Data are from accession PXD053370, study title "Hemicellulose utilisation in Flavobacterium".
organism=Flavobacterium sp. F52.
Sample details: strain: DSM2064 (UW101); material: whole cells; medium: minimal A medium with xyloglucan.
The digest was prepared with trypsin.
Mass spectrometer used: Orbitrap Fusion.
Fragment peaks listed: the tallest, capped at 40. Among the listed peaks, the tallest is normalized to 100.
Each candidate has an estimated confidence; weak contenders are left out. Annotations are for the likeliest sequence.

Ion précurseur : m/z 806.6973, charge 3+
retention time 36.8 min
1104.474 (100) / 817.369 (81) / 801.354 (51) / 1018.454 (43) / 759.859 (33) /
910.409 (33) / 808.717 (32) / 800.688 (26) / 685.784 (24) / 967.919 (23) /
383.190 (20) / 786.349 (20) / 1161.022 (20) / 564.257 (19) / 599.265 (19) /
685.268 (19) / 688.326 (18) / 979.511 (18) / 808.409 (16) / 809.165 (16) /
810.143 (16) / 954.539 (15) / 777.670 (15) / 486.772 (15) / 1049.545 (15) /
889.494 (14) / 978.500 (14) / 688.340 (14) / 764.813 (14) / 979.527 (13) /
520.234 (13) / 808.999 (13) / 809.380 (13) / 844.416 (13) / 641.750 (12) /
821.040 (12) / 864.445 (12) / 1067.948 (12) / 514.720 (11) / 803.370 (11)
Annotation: y12++ at 688.33; y15++ +NGS at 817.37; y16++ +W at 910.41; y17++ +D at 967.92; y18++ +T at 1018.45; y20++ +GD at 1104.47; y21++ +L at 1161.02; b4 at 383.19; b6 +TD at 599.27; precursor-H2O+++ at 800.69
Match: PLGDTDWNGSGM(ox)HANFSNNVLR
Conf.: 0.90
Modified residues: oxidation on M12
Molecular formula: C102H152N32O35S
Calculated mass: 2417.0819 Da
Precursor mass error: -4.9 ppm
Explained intensity: 43%
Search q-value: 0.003
Neutral mass: 2417.070 Da